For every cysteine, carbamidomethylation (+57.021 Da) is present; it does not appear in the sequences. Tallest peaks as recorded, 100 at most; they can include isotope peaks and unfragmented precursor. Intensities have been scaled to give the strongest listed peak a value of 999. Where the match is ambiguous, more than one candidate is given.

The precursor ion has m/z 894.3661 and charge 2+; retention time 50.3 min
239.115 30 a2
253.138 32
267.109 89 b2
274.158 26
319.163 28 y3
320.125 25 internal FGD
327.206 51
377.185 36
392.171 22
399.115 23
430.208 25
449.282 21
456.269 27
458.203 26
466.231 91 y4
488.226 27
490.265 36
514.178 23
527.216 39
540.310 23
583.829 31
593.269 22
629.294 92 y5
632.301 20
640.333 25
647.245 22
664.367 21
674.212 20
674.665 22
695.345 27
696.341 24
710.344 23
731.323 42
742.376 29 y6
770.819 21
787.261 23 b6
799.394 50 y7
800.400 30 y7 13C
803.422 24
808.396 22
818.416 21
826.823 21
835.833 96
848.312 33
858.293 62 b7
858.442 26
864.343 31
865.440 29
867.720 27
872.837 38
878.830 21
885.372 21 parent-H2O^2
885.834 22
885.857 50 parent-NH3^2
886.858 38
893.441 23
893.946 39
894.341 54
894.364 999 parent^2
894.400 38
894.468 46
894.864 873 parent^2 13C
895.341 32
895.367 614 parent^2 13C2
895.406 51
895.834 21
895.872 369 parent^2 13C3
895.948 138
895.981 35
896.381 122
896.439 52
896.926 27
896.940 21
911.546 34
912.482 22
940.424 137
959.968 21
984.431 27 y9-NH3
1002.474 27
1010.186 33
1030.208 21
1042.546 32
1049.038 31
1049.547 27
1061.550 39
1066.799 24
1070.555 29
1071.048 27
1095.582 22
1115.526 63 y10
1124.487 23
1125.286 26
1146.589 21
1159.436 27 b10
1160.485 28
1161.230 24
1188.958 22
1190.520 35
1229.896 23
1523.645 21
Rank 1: HEMDCNAMGIYFGDK [99%]
Modifications: only the fixed ones; Explained intensity: 57%; Backbone bonds with an ion: 9 of 14; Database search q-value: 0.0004; Residues the ladder does not order: H1-E2, M3-C5, G13-K15

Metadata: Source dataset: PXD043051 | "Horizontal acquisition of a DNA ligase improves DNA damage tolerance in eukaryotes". This one is from Adineta vaga. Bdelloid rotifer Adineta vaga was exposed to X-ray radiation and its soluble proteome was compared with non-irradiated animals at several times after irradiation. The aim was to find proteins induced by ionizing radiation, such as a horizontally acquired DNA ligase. Conditions of this sample: material: whole animal soluble protein extract. Protease for the digest: trypsin. Tandem mass spectra were obtained on timsTOF Pro.